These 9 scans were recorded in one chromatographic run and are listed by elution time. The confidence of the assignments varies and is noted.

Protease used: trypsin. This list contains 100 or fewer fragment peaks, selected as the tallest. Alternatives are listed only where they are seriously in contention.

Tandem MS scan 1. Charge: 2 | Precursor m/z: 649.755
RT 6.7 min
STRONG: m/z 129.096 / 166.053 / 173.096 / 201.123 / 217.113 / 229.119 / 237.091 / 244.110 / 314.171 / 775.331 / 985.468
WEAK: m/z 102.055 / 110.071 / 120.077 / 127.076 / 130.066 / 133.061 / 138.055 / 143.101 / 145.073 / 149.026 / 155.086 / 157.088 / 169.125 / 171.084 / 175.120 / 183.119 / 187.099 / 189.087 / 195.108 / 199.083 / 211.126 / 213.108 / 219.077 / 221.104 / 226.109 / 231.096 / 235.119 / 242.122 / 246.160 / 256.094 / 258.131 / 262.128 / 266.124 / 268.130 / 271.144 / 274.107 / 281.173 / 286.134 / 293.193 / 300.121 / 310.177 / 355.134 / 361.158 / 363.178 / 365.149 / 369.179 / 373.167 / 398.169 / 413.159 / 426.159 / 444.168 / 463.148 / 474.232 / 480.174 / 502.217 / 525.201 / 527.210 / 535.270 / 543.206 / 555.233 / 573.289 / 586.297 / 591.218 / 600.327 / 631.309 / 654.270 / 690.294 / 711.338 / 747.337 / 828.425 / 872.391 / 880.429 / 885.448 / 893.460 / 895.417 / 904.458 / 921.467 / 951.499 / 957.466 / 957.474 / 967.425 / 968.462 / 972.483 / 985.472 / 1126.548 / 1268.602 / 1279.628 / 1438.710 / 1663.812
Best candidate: DIGSESTEDQAM(+15.99)
Posterior probability: 0.99
Competing matches: -
Matched intensity: 29% | Observed mass: 1297.495 Da | Order not fixed by the main ion series: D1-I2, G3-S4, S6-T7
Labelled peaks:
m/z 201.123: a2
m/z 166.053: y1
m/z 237.091: y2
m/z 229.119: b2
m/z 102.055: immonium E
m/z 480.174: y4
m/z 463.148: y4-NH3
m/z 373.167: b4
m/z 365.149: y3
m/z 502.217: b5
m/z 690.294: b7
m/z 268.130: b3-H2O

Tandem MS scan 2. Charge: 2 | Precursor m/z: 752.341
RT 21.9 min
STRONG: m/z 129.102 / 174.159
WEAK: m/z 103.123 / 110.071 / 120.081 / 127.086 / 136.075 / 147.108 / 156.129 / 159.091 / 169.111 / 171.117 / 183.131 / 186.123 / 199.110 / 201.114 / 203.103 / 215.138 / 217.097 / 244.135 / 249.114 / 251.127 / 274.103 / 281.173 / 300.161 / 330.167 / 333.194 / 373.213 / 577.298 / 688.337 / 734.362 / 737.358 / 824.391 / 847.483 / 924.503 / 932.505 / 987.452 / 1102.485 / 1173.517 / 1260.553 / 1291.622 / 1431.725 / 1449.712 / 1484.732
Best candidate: IESADYSPFSSGSR selected as M+1
Posterior probability: 0.90
Competing matches: -
Matched intensity: 26% | Observed mass: 1502.667 Da (M+1 peak) | Order not fixed by the main ion series: I1-E2, P8-R14
Labelled peaks:
m/z 737.358: y7
m/z 1260.553: y12
m/z 824.391: y8
m/z 987.452: y9
m/z 215.138: a2
m/z 1102.485: y10
m/z 136.075: immonium Y
m/z 120.081: immonium F
m/z 1173.517: y11
m/z 330.167: b3
m/z 274.103: internal SAD

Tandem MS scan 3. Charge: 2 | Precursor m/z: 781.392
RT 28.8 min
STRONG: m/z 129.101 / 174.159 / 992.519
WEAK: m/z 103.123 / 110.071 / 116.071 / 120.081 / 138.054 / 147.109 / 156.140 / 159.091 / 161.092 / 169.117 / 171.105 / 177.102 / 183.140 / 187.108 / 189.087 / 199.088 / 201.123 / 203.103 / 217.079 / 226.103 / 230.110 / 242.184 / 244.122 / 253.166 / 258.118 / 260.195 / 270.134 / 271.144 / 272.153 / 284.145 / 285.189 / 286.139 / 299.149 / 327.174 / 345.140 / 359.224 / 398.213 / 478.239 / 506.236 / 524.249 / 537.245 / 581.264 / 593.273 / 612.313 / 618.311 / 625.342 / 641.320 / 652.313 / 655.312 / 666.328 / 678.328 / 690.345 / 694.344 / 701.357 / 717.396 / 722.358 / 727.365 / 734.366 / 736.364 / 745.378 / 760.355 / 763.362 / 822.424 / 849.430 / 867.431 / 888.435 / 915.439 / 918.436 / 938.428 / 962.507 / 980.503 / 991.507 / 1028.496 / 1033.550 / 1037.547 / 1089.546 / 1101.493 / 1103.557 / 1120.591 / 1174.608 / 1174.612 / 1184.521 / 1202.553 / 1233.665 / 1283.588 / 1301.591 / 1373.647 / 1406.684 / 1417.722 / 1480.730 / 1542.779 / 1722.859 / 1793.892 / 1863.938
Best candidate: EGSLHGIEDYTVIK selected as M+1
Posterior probability: 0.90
Competing matches: -
Matched intensity: 33% | Observed mass: 1560.769 Da (M+1 peak) | Order not fixed by the main ion series: E1-L4, E8-D9, I13-K14
Labelled peaks:
m/z 129.101: y1-H2O
m/z 110.071: immonium H
m/z 1037.547: y9
m/z 849.430: y7-H2O
m/z 1184.521: b11-H2O
m/z 1174.612: y10
m/z 260.195: y2
m/z 1283.588: b12-H2O
m/z 242.184: y2-H2O
m/z 1202.553: b11
m/z 962.507: y8-H2O
m/z 938.428: b9
m/z 1301.591: b12
m/z 524.249: b5
m/z 1101.493: b10
m/z 694.344: b7
m/z 867.431: y7
m/z 506.236: b5-H2O
m/z 581.264: b6

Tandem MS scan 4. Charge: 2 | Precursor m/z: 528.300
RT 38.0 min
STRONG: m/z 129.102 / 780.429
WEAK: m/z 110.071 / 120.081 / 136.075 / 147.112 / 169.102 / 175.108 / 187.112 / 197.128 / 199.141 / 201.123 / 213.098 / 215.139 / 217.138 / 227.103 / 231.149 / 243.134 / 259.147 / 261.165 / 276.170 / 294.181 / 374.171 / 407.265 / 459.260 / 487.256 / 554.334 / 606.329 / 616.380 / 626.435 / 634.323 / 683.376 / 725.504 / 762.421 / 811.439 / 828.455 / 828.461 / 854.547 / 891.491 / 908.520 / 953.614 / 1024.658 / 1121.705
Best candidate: FKPEFLFK
Posterior probability: 0.99
Competing matches: -
Matched intensity: 73% | Observed mass: 1054.585 Da | Order not fixed by the main ion series: none
Labelled peaks:
m/z 129.102: y1-H2O
m/z 780.429: y6
m/z 120.081: immonium F
m/z 374.171: internal PEF
m/z 487.256: internal PEFL
m/z 554.334: y4
m/z 276.170: b2
m/z 294.181: y2
m/z 147.112: y1
m/z 634.323: internal PEFLF
m/z 407.265: y3
m/z 683.376: y5
m/z 762.421: b6
m/z 259.147: b2-NH3
m/z 908.520: y7

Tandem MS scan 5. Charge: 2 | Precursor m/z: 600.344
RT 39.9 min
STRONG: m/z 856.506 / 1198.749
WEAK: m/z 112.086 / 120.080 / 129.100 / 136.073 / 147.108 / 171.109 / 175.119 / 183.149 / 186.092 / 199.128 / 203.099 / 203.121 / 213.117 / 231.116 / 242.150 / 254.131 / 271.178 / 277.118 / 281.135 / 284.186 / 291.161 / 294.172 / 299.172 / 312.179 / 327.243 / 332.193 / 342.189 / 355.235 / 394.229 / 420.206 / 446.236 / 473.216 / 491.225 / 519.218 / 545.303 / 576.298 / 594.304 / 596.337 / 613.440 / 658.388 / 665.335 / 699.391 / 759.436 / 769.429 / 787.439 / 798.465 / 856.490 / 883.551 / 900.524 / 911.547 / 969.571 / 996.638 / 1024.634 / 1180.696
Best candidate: MVIPTIVNAGGK
Posterior probability: 0.99
Competing matches: -
Matched intensity: 20% | Observed mass: 1198.673 Da | Order not fixed by the main ion series: M1-V2, A9-K12
Labelled peaks:
m/z 231.116: b2
m/z 203.121: a2
m/z 856.490: y9
m/z 759.436: y8
m/z 545.303: y6
m/z 658.388: y7
m/z 446.236: y5
m/z 969.571: y10
m/z 332.193: y4

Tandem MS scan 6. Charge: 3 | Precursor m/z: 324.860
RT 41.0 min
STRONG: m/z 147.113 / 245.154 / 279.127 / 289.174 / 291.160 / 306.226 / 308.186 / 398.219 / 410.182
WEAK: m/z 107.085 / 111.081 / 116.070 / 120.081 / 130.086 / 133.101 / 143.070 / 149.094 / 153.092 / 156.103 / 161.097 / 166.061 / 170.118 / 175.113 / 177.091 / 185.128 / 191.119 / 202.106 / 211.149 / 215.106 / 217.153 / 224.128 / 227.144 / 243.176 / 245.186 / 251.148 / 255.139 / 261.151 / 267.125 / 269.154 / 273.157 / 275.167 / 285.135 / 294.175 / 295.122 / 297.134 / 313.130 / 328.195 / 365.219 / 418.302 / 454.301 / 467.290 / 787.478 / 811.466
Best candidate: IHFPLAFK
Posterior probability: 0.85
Competing matches: something else (0.15)
Matched intensity: 27% | Observed mass: 971.558 Da | Order not fixed by the main ion series: I1-H2, P4-L5
Labelled peaks:
m/z 398.219: b3
m/z 147.113: y1
m/z 365.219: y3
m/z 120.081: immonium F
m/z 294.175: y2
m/z 130.086: y1-NH3
m/z 251.148: b2

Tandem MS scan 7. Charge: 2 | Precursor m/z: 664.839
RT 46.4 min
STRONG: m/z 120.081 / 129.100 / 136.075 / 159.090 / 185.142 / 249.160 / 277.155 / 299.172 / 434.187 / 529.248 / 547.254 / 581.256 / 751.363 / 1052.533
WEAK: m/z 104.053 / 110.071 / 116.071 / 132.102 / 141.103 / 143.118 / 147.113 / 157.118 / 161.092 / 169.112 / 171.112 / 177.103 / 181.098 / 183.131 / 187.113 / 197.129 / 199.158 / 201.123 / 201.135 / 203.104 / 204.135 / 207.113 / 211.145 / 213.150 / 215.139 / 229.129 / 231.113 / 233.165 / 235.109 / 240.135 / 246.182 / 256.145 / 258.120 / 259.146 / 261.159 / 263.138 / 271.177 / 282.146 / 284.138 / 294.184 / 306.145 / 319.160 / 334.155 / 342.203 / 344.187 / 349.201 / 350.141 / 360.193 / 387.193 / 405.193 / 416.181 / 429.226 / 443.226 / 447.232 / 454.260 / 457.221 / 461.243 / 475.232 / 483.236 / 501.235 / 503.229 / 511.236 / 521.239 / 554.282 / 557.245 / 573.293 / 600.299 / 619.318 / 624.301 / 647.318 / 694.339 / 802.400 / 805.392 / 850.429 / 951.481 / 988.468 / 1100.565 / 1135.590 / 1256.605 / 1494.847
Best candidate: YLTTVGLFDDGK
Posterior probability: 0.99
Competing matches: -
Matched intensity: 37% | Observed mass: 1327.663 Da | Order not fixed by the main ion series: Y1-L2
Labelled peaks:
m/z 136.075: immonium Y
m/z 249.160: a2
m/z 751.363: y7
m/z 120.081: immonium F
m/z 1052.533: y10
m/z 277.155: b2
m/z 434.187: y4
m/z 581.256: y5
m/z 850.429: y8
m/z 951.481: y9
m/z 319.160: y3
m/z 147.113: y1
m/z 259.146: b2-H2O
m/z 204.135: y2
m/z 694.339: y6
m/z 416.181: y4-H2O
m/z 461.243: b4-H2O
m/z 360.193: b3-H2O

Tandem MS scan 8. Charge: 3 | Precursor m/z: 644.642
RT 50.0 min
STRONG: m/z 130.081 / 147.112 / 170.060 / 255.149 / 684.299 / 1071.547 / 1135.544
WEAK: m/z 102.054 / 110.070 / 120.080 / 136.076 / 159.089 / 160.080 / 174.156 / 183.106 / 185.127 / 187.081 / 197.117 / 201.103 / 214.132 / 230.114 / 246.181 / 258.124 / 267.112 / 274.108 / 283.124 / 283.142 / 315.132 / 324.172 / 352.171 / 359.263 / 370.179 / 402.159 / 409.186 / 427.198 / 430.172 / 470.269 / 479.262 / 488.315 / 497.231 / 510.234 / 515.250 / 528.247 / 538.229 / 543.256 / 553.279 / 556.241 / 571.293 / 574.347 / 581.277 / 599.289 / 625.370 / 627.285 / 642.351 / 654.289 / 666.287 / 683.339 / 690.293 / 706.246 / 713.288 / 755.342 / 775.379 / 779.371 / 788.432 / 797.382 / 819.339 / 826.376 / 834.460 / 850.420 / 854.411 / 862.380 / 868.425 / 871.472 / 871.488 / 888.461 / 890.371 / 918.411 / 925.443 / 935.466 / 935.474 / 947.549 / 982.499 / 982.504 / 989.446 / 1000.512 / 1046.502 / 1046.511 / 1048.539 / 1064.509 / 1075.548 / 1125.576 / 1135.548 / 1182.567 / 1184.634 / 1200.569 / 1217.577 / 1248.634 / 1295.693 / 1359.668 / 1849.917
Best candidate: none found
Observed mass: 1930.904 Da

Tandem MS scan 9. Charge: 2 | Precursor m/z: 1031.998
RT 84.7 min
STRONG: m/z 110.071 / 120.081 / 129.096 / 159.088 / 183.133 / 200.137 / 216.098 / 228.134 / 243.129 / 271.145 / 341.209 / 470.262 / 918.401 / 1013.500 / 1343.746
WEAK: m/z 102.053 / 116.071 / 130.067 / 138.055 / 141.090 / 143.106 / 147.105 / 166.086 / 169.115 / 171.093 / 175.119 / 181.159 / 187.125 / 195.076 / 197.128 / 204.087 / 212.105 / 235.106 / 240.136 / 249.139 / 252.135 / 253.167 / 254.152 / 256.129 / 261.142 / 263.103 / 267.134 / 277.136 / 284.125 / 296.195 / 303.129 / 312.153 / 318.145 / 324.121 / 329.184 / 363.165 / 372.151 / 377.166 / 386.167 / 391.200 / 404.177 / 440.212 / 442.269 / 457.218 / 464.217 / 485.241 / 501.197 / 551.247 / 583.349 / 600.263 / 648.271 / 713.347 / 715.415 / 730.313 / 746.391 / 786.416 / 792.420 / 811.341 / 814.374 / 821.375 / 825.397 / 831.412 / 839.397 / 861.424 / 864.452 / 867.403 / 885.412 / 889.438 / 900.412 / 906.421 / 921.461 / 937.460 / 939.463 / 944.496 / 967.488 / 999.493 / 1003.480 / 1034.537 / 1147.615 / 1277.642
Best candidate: NPEDM(+15.99)DPVILEFEELVR selected as M+2
Posterior probability: 0.90
Competing matches: -
Matched intensity: 15% | Observed mass: 2061.981 Da (M+2 peak) | Order not fixed by the main ion series: N1-P2, E3-D6, P7-V8, F12-V16
Labelled peaks:
m/z 1343.746: y11
m/z 120.081: immonium F
m/z 1034.537: y8
m/z 175.119: y1
m/z 1147.615: y9
m/z 212.105: b2
m/z 792.420: y6
m/z 921.461: y7
m/z 195.076: b2-NH3
m/z 102.053: immonium E
m/z 324.121: b3-NH3